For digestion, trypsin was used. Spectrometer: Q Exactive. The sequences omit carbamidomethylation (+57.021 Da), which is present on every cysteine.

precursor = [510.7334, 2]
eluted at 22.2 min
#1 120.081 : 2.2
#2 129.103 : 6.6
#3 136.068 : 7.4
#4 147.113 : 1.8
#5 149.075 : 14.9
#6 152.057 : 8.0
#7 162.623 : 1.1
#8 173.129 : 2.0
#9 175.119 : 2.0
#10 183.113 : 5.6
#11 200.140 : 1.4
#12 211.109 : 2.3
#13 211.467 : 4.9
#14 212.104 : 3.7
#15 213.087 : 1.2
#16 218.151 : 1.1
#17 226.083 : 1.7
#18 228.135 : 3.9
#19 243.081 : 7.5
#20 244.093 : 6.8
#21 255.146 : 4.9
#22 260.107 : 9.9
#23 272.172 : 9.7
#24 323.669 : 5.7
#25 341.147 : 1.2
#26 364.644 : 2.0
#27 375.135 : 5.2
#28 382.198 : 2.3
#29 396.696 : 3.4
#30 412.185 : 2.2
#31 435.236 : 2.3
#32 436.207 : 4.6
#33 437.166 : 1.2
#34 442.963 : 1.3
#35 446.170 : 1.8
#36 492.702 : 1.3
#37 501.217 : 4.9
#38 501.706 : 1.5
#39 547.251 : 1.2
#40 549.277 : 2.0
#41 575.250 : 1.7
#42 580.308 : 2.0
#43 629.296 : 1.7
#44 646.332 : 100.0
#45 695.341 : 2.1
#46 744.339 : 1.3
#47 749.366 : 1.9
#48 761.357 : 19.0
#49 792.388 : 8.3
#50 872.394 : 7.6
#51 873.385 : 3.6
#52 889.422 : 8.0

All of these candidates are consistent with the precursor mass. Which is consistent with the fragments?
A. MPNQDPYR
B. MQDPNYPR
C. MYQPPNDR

(B)
b and y ions matched to peaks: 3 for A, 10 for B and 2 for C.

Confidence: firm
What each peak is:
| m/z | ion |
|---|---|
| 646.332 | y5 |
| 761.357 | y6 |
| 260.107 | b2 |
| 272.172 | y2 |
| 889.422 | y7 |
| 872.394 | y7-NH3 |
| 243.081 | b2-NH3 |
| 244.093 | internal QD |
| 323.669 | y5^2+ |
| 375.135 | b3 |
| 255.146 | y2-NH3 |
| 436.207 | y7-H2O^2+ |
| 212.104 | internal PN |
| 435.236 | y3 |
| 549.277 | y4 |
| 175.119 | y1 |
| 744.339 | y6-NH3 |
| 341.147 | internal QDP |
| 213.087 | internal DP |